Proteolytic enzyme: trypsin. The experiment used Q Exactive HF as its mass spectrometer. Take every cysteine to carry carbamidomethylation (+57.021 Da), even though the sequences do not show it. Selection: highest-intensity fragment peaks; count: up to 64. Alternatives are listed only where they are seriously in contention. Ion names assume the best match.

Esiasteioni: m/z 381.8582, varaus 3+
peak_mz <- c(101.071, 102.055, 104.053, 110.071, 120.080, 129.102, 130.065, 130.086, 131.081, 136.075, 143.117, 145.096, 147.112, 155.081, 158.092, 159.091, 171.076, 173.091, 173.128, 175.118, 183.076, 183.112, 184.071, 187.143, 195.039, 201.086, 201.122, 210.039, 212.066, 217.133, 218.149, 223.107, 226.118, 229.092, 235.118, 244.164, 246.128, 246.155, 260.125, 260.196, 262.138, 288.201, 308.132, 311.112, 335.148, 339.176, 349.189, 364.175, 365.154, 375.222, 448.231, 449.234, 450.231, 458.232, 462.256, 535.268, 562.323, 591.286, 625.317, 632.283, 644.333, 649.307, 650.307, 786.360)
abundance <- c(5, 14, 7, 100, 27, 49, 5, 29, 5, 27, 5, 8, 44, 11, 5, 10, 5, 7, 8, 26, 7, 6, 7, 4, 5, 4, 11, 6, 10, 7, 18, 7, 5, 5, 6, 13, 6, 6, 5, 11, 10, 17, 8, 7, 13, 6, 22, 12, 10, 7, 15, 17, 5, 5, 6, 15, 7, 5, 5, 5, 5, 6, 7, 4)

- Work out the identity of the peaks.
  H immonium (110.071), y1-H2O (129.102), y1 (147.112), y1-NH3 (130.086), Y immonium (136.075), F immonium (120.080), b3-H2O (364.175), y2 (262.138), y3 (375.222), b2 (235.118), b4²⁺ (260.125), y5 (625.317), int. PFHSY (632.283)

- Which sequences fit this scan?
  - HPFHSYLDK (very strong)

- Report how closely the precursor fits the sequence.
  The error is +1.6 ppm, given a calculated m/z of 381.8576.

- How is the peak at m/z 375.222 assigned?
  It is y3 at m/z 375.222: the last 3 residues (LDK), charge 1+.